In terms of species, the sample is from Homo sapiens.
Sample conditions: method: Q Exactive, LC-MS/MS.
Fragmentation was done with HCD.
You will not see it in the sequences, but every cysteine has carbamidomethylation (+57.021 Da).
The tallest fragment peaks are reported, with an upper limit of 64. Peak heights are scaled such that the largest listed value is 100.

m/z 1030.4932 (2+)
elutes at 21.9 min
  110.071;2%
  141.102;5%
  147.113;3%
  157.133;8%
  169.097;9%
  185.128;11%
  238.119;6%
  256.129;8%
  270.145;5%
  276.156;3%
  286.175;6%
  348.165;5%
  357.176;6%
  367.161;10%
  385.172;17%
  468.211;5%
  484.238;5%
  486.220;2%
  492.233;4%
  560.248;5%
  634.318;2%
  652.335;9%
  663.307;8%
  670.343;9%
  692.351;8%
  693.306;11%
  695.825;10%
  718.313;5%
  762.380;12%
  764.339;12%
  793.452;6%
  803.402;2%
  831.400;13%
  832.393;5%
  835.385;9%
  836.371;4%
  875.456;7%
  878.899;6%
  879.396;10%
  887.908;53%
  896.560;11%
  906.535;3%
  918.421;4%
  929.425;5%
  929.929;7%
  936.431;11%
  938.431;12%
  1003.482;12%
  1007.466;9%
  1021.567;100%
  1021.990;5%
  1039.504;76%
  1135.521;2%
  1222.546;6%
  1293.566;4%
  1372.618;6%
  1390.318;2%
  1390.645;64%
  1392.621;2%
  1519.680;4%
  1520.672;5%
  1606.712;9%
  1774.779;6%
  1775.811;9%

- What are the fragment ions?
  147.113 -> y1 +K; 276.156 -> y2 +E; 492.233 -> y4 +SE; 693.306 -> y6 +SN; 764.339 -> y7 +A; 835.385 -> y8 +A; 936.431 -> y9 +T; 1007.466 -> y10 +A; 1135.521 -> y11 +Q; 1222.546 -> y12 +S; 1293.566 -> y13 +A; 1390.645 -> y14 +P; 695.825 -> y14^2; 1519.680 -> y15 +E; 1606.712 -> y16 +S; 1774.779 -> y18 +PA; 887.908 -> y18^2; 938.431 -> y19^2 +T; 185.128 -> b2 +AL; 286.175 -> b3 +T; 670.343 -> b7; 918.421 -> y9-18; 1372.618 -> y14-18; 878.899 -> y18-18^2; 879.396 -> y18-17^2; 929.425 -> y19-18^2; 929.929 -> y19-17^2; 652.335 -> b7-18; 157.133 -> a2; 1021.990 -> precursor-17^2; 141.102 -> internal PA-28; 169.097 -> internal PA; 238.119 -> internal PAS-18; 256.129 -> internal PAS; 270.145 -> internal TPA; 357.176 -> internal TPAS; 385.172 -> internal PASE; 1520.672 -> y15+i

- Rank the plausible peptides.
  ALTPASEPASQATAASNSEEK (very strong)

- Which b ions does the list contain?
  b2, b3 and b7.